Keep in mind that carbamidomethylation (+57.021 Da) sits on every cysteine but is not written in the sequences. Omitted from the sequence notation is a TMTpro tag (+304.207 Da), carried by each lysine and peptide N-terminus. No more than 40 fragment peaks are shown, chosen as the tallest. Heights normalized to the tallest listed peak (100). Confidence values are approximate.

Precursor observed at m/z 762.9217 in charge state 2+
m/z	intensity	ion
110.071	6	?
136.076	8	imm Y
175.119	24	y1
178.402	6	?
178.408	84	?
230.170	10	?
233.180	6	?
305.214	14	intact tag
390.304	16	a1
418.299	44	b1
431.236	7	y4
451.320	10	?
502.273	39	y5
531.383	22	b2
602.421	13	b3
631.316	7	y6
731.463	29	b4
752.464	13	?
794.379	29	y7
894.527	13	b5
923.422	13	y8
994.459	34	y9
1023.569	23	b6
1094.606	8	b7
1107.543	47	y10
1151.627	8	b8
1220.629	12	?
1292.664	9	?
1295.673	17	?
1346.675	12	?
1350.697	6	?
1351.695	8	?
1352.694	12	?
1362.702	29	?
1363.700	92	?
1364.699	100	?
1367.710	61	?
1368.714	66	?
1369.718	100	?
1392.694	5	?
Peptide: LLAEYEAGQAR
Assignment confidence: almost certain
Elemental formula: C61[13C]7H110N16[15N]2O21
Calculated monoisotopic mass: 1523.8268 Da
Precursor error: +1.3 ppm
Protein: C2 calcium-dependent domain-containing protein 4C (C2CD4C, Q8TF44)
Protein positions: 311-321
Species: Homo sapiens

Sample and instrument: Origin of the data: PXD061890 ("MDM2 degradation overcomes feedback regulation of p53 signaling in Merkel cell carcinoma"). The material is from Homo sapiens. The proteins underwent trypsin digestion. MS2 spectra: HCD, acquired on Orbitrap Fusion Lumos.